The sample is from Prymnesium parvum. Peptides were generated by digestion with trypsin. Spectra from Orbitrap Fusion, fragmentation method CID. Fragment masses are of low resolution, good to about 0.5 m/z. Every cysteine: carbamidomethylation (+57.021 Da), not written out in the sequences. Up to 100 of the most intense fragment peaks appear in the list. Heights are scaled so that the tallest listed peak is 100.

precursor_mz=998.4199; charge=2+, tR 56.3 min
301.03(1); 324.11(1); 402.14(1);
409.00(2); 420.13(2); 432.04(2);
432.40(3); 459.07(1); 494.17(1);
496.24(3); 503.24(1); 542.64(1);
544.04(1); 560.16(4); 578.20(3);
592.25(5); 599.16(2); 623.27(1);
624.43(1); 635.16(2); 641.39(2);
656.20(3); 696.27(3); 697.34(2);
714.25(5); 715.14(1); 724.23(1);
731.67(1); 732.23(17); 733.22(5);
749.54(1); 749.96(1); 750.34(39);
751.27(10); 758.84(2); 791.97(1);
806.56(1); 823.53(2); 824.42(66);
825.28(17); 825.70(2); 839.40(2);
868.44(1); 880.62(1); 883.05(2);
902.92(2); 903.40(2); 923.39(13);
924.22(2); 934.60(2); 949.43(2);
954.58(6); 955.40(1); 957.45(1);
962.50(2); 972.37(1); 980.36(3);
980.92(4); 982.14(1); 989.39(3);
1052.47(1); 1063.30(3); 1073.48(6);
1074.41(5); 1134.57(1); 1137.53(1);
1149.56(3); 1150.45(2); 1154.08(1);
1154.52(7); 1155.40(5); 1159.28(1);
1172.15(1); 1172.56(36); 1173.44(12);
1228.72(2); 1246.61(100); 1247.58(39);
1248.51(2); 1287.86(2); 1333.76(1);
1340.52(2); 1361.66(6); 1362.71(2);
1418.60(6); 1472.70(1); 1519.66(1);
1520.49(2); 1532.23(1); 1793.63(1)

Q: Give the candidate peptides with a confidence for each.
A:
1) ASCTGTGDPPEVPACYEGK (very high, 99%)

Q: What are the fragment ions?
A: y_4 = 496.24, b_6-H2O = 560.16, b_6 = 578.20, y_5 = 656.20, b_8-H2O = 732.23, b_8-H2O isotope = 733.22, b_8 = 750.34, b_8 isotope = 751.27, y_7 = 824.42, y_7 isotope = 825.28, y_8 = 923.39, y_8 isotope = 924.22, precursor-H2O++ = 989.39, b_11 = 1073.48, b_11 isotope = 1074.41, y_10 = 1149.56, y_10 isotope = 1150.45, b_12-H2O = 1154.52, b_12-H2O isotope = 1155.40, b_12 = 1172.56, b_12 isotope = 1173.44, y_11 = 1246.61, y_11 isotope = 1247.58, b_14 = 1340.52, y_12 = 1361.66, y_12 isotope = 1362.71, y_13 = 1418.60